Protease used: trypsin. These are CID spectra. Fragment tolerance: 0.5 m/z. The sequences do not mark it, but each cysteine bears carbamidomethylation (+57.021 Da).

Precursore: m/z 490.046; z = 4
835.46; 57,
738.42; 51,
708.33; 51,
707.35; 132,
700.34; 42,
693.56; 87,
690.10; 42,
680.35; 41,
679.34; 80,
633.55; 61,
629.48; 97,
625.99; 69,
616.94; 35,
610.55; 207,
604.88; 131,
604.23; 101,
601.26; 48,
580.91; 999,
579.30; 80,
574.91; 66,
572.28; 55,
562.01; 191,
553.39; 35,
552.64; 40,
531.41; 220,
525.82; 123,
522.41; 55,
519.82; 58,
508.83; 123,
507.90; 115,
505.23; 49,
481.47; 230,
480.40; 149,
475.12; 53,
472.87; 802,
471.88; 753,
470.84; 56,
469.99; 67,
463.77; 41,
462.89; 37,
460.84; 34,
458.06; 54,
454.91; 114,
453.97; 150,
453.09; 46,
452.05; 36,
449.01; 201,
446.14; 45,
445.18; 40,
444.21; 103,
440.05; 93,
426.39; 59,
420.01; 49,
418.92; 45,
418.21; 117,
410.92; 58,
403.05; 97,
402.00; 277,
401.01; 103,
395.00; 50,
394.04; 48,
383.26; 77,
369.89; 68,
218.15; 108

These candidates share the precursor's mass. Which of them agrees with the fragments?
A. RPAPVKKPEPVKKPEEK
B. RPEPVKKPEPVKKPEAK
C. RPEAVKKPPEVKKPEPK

Candidate B. Matching b and y ions: 4 for A, 24 for B and 12 for C.

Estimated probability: 0.99
What each peak is: 580.91 b15(3+), 531.41 b9(2+), 449.01 y8(2+), 562.01 y10(2+), 480.40 b4, 707.35 b6, 525.82 y14(3+), 418.21 b7(2+), 218.15 y2, 444.21 y4, 629.48 b11(2+), 693.56 b12(2+), 579.30 b5, 383.26 b3, 625.99 y11(2+), 835.46 b7, 572.28 y5, 708.33 b6+i, 690.10 y12(2+), 700.34 y6, 445.18 y4+i